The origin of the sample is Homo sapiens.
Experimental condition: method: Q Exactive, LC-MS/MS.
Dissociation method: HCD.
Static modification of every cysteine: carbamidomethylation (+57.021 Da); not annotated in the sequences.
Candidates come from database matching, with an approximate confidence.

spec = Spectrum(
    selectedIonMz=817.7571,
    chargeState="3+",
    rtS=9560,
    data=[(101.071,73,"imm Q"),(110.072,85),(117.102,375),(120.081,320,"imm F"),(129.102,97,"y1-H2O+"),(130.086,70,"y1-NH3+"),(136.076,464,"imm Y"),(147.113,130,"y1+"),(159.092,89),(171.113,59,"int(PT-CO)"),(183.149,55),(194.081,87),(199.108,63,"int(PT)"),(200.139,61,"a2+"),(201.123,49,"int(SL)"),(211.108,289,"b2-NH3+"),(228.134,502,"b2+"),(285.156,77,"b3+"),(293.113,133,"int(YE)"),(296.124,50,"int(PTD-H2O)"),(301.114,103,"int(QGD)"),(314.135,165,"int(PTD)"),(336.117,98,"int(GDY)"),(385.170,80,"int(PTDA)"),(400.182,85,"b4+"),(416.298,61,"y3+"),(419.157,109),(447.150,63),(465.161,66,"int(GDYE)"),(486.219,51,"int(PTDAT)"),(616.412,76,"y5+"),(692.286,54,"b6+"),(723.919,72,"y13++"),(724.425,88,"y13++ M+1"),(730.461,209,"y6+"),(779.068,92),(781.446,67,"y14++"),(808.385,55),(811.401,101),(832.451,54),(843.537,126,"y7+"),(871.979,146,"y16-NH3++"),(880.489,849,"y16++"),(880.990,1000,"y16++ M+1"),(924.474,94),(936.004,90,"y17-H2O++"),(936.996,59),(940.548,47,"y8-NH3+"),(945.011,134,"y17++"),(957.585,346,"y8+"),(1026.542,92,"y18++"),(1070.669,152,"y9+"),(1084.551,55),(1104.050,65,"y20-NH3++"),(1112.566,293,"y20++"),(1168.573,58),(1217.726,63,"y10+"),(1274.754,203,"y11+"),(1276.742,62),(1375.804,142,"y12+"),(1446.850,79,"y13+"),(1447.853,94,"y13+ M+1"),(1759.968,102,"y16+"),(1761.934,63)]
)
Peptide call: VQGDYEPTDATGFININSLRLK (confidence 99%)
PTMs: none
Calculated monoisotopic mass: 2450.2442 Da
Precursor mass error: +2.2 ppm
Explained intensity: 83%
Bonds covered: 17 of 21
From protein: Argininosuccinate synthase (ASS1, P00966)
Protein positions: 379-400